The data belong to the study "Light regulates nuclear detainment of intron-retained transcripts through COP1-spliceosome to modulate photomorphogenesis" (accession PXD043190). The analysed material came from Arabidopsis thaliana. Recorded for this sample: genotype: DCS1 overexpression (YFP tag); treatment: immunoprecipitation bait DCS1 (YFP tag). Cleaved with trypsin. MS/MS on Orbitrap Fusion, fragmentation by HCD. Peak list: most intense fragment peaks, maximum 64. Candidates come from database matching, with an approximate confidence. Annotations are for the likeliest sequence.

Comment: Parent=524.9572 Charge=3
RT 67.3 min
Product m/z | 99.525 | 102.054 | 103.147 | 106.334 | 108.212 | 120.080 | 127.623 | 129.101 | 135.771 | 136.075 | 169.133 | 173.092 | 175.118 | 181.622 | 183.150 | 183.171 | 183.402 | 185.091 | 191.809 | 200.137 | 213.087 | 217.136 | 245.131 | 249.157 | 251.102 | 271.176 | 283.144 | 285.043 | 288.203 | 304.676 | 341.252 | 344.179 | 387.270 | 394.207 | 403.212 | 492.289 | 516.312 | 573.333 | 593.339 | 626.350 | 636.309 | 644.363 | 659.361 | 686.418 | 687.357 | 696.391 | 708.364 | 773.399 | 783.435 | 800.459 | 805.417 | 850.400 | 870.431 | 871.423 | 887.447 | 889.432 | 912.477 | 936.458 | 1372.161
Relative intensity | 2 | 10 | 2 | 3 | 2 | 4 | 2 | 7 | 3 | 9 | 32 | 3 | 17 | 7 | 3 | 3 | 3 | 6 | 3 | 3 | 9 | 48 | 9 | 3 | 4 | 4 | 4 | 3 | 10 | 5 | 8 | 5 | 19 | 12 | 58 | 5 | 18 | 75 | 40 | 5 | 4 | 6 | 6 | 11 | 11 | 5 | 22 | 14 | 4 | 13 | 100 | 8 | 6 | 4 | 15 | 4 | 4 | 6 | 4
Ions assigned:
175.118 → y1
288.203 → y2
387.270 → y3
516.312 → y4
573.333 → y5
686.418 → y6
800.459 → y7
341.252 → b3
644.363 → b6
773.399 → b7
887.447 → b8
271.176 → y2-NH3
783.435 → y7-NH3
912.477 → y8-NH3
626.350 → b6-H2O
102.054 → immonium E
Assignment: KIVDSTENLGEVLR [0.99]
Bonds covered: 9 of 13
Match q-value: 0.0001